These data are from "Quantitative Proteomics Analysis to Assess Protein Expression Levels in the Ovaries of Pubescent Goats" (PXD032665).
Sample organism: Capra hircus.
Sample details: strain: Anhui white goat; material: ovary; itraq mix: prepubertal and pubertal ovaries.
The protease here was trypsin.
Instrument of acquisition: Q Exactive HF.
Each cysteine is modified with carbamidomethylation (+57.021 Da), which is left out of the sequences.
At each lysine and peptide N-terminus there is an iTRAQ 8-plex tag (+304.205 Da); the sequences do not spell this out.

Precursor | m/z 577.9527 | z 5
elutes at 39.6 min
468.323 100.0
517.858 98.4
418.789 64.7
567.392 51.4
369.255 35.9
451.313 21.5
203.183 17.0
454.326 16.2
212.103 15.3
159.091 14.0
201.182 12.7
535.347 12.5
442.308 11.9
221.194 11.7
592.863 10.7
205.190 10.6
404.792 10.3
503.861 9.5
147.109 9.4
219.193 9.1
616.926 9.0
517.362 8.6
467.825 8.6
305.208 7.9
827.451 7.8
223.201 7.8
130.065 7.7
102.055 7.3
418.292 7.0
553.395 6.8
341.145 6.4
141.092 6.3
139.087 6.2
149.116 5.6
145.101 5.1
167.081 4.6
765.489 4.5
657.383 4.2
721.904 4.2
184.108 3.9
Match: KVVVVVPNEEDWKK (near certain)
Modifications: only the fixed ones; Theoretical neutral mass: 2884.7461 Da; Error: -6.6 ppm; Share of listed intensity explained: 72%; Bonds covered: 12 of 13
Labelled peaks: y1 (451.31), y2²⁺ (442.31), y3²⁺ (535.35), y4²⁺ (592.86), y5²⁺ (657.38), y6²⁺ (721.90), y8²⁺ (827.45), b1²⁺ (369.26), b2²⁺ (418.79), b3²⁺ (468.32), b4²⁺ (517.86), b5²⁺ (567.39), b6²⁺ (616.93), internal PN (212.10), internal PNE (341.15), imm(E) (102.06), imm(W) (159.09), cleaved tag (305.21)